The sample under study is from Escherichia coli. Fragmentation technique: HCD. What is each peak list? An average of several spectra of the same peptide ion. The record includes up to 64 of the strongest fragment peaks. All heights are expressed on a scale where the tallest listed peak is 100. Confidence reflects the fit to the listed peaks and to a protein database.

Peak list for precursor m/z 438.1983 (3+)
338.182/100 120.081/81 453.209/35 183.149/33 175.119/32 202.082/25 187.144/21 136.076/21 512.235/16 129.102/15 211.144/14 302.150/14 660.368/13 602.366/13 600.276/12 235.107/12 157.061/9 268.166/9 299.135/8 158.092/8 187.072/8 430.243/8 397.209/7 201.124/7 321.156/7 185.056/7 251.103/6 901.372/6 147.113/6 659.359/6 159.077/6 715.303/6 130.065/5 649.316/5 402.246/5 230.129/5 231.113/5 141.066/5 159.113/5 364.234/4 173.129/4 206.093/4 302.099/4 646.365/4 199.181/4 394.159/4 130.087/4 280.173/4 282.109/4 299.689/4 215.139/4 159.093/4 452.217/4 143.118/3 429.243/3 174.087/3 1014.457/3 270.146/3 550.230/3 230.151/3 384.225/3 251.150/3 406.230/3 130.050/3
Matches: {"SNPLGEDFDYR": "secure"}
Mods: none; Theoretical neutral mass: 1311.5731 Da; Matched intensity: 66%; Bonds covered: 8 of 10; Order not shown by the fragments: S1-N2, G5-E6
What each peak is: imm(F) (120.081), imm(Y) (136.076), y1-NH3 (158.092), int. GE-CO (159.077), a2 (174.087), y1 (175.119), int. PL-CO (183.149), b2-NH3 (185.056), int. GE (187.072), b2 (202.082), int. PL (211.144), int. PLG (268.166), b3-NH3 (282.109), b3 (299.135), int. GED (302.099), y2-NH3 (321.156), y2 (338.182), int. PLGE (397.209), b5-NH3 (452.217), y3 (453.209), int. PLGED (512.235), y4 (600.276), y5 (715.303), y7 (901.372), y8 (1014.457)